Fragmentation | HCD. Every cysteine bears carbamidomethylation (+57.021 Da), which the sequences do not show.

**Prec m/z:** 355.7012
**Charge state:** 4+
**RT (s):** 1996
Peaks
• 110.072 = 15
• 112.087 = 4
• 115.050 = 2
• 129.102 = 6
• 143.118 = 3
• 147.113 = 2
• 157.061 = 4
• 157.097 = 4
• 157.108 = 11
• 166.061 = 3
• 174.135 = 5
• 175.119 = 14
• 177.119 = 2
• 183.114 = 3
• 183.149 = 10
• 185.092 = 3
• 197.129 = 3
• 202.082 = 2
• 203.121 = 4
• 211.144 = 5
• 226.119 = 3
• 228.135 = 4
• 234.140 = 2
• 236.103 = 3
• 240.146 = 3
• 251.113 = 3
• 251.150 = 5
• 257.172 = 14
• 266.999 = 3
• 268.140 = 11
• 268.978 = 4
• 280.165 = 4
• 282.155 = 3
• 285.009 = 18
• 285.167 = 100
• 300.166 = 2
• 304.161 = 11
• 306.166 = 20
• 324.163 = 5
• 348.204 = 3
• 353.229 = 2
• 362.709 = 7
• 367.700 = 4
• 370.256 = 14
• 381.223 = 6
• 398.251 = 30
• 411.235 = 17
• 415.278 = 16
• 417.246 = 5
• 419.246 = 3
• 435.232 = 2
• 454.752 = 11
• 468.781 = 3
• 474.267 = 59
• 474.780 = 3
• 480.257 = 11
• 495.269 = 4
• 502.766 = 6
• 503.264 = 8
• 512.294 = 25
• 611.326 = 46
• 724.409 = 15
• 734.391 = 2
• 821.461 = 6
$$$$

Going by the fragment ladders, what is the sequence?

A precursor at m/z 355.7012 with charge 4+ means a neutral mass of 1418.776 Da.

y series, C-terminal residue first, counted from water plus a proton (19.018):
y1 175.119: +156.101 = R
y2 304.161: +129.042 = E
y3 417.246: +113.085 = L/I
y4 474.267: +57.021 = G
y5 611.326: +137.059 = H
y6 724.409: +113.083 = L/I
y7 821.461: +97.052 = P
Delta mass, final y ion to intact peptide (MH+): 598.32 = an open gap

b series read N-terminus first; origin at a proton (1.007):
b2 285.167: +284.160 = a mass that would fit Q + R
b3 398.251: +113.084 = L/I
b4 512.294: +114.043 = N

Between the cleavages of b 512.294 and y 821.461, by the precursor mass: 87.04 = S

What the steps support is <gap 284.160>LNSPLHGLER; they leave the rest open. Any L could be I.

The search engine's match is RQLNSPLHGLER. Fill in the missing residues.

- RQ: calculated 284.160, observed 284.160
Calculated mass 1418.774 Da; observed 1418.776 Da.

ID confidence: 99%
Peak labels: Imm-H (110.072) | Imm-R-NH3 (112.087) | int(SP-CO) (157.097) | y1-H2O (157.108) | y1 (175.119) | int(PL-CO) (183.149) | int(SP) (185.092) | int(NS) (202.082) | int(PL) (211.144) | int(LN) (228.135) | int(LH) (251.150) | a2 (257.172) | b2-NH3 (268.140) | b2 (285.167) | b5++ (300.166) | y2 (304.161) | y5++ (306.166) | int(PLH) (348.204) | y6++ (362.709) | a3 (370.256) | b3-NH3 (381.223) | b3 (398.251) | y7++ (411.235) | y3 (417.246) | int(SPLH) (435.232) | y8++ (454.752) | y4 (474.267) | b4-NH3 (495.269) | y9-H2O++ (502.766) | y9-NH3++ (503.264) | b4 (512.294) | y5 (611.326) | y6 (724.409) | y7 (821.461)